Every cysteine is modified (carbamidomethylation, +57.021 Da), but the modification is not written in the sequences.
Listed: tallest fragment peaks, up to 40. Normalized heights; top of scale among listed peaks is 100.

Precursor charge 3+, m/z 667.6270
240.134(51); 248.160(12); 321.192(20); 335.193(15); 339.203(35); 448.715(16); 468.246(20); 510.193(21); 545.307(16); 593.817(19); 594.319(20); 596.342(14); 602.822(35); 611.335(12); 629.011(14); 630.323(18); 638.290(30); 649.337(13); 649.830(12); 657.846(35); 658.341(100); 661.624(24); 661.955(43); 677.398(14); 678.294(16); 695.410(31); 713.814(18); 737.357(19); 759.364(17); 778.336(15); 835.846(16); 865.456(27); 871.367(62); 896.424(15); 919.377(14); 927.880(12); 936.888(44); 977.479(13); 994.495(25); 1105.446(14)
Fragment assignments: y2 = 248.16, y3 = 335.19, y6 = 630.32, y7 = 759.36, y8 = 896.42, y8++ = 448.72, y13++ = 678.29, y14++ = 713.81, y15++ = 778.34, y16++ = 835.85, y17++ = 871.37, y18++ = 936.89, b9 = 919.38, b11 = 1105.45, b18++ = 927.88, precursor-H2O+++ = 661.62, precursor-NH3+++ = 661.96
Putative peptide: KMADEAGSEADHEGTHSTK (0.99)
Mods: none; Monoisotopic mass: 1999.8541 Da; Error: +2.5 ppm; Matched intensity: 38%; Cleavages seen: 13 of 18; Source protein: Fibrinogen alpha chain (FGA, P02671); Position in protein: 602-620; Taxon: Homo sapiens; Precursor neutral mass: 1999.859 Da

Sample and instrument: Taxonomy: Homo sapiens. The study asks whether peptides from dietary cow's milk proteins pass into human breast milk. Breast milk from mothers drinking a cup of bovine milk daily was compared, in blinded assays, with milk from mothers on a strict dairy-free diet, using LC-MS/MS peptide identification alongside Western blot and ELISA. Experimental condition: material: breast milk. Peptides were fragmented with HCD.